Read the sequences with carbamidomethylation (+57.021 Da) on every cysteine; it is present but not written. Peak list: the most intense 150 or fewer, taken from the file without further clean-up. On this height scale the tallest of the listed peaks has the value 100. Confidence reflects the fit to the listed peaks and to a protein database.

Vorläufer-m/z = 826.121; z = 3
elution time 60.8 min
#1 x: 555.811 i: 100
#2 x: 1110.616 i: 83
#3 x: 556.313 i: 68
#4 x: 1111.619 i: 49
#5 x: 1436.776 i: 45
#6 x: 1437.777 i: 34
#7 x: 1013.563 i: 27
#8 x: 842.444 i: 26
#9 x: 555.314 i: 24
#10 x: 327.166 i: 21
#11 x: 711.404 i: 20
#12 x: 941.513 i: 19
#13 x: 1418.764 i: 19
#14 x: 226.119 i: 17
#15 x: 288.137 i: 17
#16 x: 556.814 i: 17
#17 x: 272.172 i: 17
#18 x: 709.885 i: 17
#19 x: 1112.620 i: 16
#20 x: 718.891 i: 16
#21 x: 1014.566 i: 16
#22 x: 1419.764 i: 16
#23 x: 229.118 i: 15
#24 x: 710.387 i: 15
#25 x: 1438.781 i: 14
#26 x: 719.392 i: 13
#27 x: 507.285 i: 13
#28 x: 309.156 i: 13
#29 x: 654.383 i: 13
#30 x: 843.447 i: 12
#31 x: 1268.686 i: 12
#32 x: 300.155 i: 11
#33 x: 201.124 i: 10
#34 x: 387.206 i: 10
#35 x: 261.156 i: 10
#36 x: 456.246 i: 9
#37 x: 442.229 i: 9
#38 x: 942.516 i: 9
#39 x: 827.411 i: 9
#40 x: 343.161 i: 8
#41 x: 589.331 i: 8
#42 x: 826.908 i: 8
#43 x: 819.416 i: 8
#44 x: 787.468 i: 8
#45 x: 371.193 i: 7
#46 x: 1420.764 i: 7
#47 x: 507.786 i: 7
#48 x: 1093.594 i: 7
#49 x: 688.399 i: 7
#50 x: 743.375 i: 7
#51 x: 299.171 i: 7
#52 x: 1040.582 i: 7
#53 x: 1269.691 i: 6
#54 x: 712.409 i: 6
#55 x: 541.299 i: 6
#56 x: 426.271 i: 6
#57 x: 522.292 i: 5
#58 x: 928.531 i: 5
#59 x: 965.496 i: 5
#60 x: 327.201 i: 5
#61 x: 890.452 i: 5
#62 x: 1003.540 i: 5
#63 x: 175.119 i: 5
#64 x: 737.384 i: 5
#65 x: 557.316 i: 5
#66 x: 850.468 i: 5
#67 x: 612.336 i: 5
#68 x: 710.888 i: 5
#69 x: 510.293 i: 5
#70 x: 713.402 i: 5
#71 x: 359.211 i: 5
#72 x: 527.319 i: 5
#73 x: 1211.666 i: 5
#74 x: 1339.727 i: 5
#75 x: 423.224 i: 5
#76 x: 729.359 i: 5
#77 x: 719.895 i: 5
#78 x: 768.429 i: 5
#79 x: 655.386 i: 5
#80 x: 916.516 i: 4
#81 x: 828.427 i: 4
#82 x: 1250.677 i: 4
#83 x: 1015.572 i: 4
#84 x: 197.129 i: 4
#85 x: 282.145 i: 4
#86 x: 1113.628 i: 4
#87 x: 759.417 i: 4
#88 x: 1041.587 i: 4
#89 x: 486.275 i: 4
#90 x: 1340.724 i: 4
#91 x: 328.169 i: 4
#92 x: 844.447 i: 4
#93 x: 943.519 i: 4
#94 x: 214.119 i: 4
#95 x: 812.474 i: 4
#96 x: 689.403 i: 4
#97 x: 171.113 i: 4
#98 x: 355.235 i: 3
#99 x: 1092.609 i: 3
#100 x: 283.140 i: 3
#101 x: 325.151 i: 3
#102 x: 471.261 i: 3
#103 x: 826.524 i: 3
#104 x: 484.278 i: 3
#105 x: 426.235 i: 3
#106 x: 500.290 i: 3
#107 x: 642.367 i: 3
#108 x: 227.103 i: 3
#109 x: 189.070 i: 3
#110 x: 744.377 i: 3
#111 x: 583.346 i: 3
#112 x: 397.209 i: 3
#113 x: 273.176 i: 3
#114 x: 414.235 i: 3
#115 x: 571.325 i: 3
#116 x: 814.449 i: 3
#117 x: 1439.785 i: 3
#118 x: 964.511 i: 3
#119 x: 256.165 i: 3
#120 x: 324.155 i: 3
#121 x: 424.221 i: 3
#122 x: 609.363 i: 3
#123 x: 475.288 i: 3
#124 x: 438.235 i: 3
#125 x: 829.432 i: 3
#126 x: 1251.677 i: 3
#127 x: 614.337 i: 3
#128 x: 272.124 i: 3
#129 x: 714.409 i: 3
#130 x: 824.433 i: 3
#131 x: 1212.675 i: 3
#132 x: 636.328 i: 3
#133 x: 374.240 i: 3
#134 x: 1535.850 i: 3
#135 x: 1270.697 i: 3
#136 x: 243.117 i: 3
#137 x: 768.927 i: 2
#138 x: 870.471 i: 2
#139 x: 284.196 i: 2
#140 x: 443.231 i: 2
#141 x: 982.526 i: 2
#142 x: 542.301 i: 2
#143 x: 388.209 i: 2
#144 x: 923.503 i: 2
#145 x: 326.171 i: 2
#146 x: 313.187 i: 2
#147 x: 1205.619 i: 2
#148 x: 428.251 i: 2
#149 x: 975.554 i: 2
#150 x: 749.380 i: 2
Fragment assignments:
261.156	y2 +NK
374.240	y3 +L
475.288	y4 +T
589.331	y5 +N
688.399	y6 +V
787.468	y7 +V
916.516	y8 +E
1013.563	y9 +P
507.285	y9++
1110.616	y10 +P
555.811	y10++
1211.666	y11 +T
1268.686	y12 +G
1339.727	y13 +A
1436.776	y14 +P
718.891	y14++
1535.850	y15 +V
768.429	y15++
229.118	b2 +VE
300.155	b3 +A
371.193	b4 +A
442.229	b5 +A
555.314	b6 +L
654.383	b7 +V
711.404	b8 +G
842.444	b9 +M
941.513	b10 +V
1040.582	b11 +V
571.325	y5-H2O
1092.609	y10-H2O
1093.594	y10-NH3
1250.677	y12-H2O
1418.764	y14-H2O
709.885	y14-H2O++
759.417	y15-H2O++
282.145	b3-H2O
424.221	b5-H2O
824.433	b9-H2O
923.503	b10-H2O
201.124	a2
414.235	a5
527.319	a6
814.449	a9
189.070	internal-GM
197.129	internal-VP
214.119	internal-VN
226.119	internal-PAG
227.103	internal-PE
256.165	internal-AAL
272.124	internal-EAA
284.196	internal-ALV
288.137	internal-VGM
313.187	internal-VVN
324.155	internal-PPE
326.171	internal-PEV
327.166	internal-PAGT
327.201	internal-AAAL
343.161	internal-EAAA
355.235	internal-AALV
387.206	internal-VGMV
423.224	internal-PPEV
428.251	internal-VNTL
522.292	internal-PPEVV
328.169	internal-PAGT 13C
388.209	internal-VGMV 13C
443.231	b5 13C
507.786	y9++ 13C
556.313	y10++ 13C
556.814	y10++ 13C2
557.316	y10++ 13C3
655.386	b7 13C
689.403	y6 13C
710.387	y14-H2O++ 13C
710.888	y14-H2O++ 13C2
712.409	b8 13C
719.392	y14++ 13C
719.895	y14++ 13C2
768.927	y15++ 13C
843.447	b9 13C
844.447	b9 13C2
942.516	b10 13C
943.519	b10 13C2
1014.566	y9 13C
1015.572	y9 13C2
1041.587	b11 13C
1111.619	y10 13C
1112.620	y10 13C2
1113.628	y10 13C3
1212.675	y11 13C
1251.677	y12-H2O 13C
1269.691	y12 13C
1270.697	y12 13C2
1340.724	y13 13C
1419.764	y14-H2O 13C
1420.764	y14-H2O 13C2
1437.777	y14 13C
1438.781	y14 13C2
1439.785	y14 13C3
Best hit: VEAAALVGMVVPAGTPPEVVNTLNK, high, 99%
Mods: none
Chemical formula: C110H186N28O34S
Intensity explained: 82%
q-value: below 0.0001
Protein's organism: Cupriavidus necator
Measured neutral mass: 2475.341 Da
Residues the ladder does not order: V1-E2, N24-K25

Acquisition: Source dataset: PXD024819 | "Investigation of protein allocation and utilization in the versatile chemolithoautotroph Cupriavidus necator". Organism of origin: Cupriavidus necator H16. Enzyme: trypsin. How were the spectra acquired? On Q Exactive HF, using HCD.